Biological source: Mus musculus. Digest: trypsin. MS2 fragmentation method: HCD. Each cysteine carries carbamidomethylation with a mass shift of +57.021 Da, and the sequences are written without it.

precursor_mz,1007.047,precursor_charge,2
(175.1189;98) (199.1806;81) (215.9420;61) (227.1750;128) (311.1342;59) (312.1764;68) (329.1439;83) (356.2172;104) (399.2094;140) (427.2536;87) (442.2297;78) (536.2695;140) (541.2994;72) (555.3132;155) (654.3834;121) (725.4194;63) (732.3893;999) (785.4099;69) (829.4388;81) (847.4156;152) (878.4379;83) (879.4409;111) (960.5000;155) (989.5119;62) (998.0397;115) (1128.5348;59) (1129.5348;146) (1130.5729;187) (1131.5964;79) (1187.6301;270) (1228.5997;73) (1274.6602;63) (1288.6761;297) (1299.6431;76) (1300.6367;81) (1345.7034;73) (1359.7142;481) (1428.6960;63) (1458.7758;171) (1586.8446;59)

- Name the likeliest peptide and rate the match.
  LLEAQVATGGIIDPVHSHR, 99%

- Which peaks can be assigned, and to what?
  732.3893	y6+
1359.7142	y13+
1288.6761	y12+
1187.6301	y11+
1458.7758	y14+
555.3132	b5+
960.5000	y8+
847.4156	y7+
536.2695	y4+
399.2094	y3+
227.1750	b2+
654.3834	b6+
998.0397	precursor-H2O++
356.2172	b3+
175.1189	y1+
427.2536	b4+
329.1439	internal EAQ
199.1806	a2+
829.4388	y16++
442.2297	internal LEAQ
785.4099	y15-NH3++
312.1764	y2+
725.4194	b7+
311.1342	internal EAQ-H2O
1586.8446	y15+